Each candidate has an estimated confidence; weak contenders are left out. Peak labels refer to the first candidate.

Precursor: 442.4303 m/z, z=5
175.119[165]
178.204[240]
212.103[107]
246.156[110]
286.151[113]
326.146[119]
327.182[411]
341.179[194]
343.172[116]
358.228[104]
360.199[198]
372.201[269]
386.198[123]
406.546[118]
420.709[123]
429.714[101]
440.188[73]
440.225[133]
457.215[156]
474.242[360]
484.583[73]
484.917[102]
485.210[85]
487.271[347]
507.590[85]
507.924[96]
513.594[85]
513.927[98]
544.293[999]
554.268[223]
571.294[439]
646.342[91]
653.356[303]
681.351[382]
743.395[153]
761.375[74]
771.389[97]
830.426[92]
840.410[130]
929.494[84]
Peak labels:
* 175.119 = y1 +R
* 246.156 = y2 +A
* 360.199 = y3 +N
* 474.242 = y4 +N
* 571.294 = y5 +P
* 286.151 = y5(2+)
* 358.228 = b2 +(+229.16)-GA
* 487.271 = b3 +E
* 544.293 = b4 +G
* 681.351 = b5 +H
* 341.179 = b5(2+)
* 406.546 = b10(3+)
* 484.583 = b12(3+) +PH
* 513.594 = b13(3+) +S
* 343.172 = y3-NH3
* 457.215 = y4-NH3
* 554.268 = y5-NH3
* 761.375 = b13-NH3(2+)
* 653.356 = a5
* 212.103 = internal PN
* 326.146 = internal PNN
* 440.225 = internal PGER
* 484.917 = b12(3+) 13C
* 513.927 = b13(3+) 13C
Possible sequences:
  (+229.16)-GAEGHPGERPPHSVPNNAR [firm, 99%]
Mods: a TMT 6/10/11-plex tag on the N-terminus
Calculated monoisotopic mass: 2207.1147 Da
From protein: N-alpha-acetyltransferase 30 (Naa30, Q8CES0)
Location: 125-143
Species: Mus musculus
Observed mass: 2207.115 Da
Order not fixed by the main ion series: G1-A2, P6-P10, P11-H12

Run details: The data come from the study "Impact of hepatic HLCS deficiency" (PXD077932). The sample material stems from Mus musculus. Sample details: run type: fraction series; material: liver; genotype: Hlcs floxed; time: 24 h fasted; tmt mix: eGFP-injected control and iCre-injected Hlcs liver knockout; fraction: 2. The peptides result from digestion with trypsin. These are HCD spectra acquired on Orbitrap Fusion Lumos.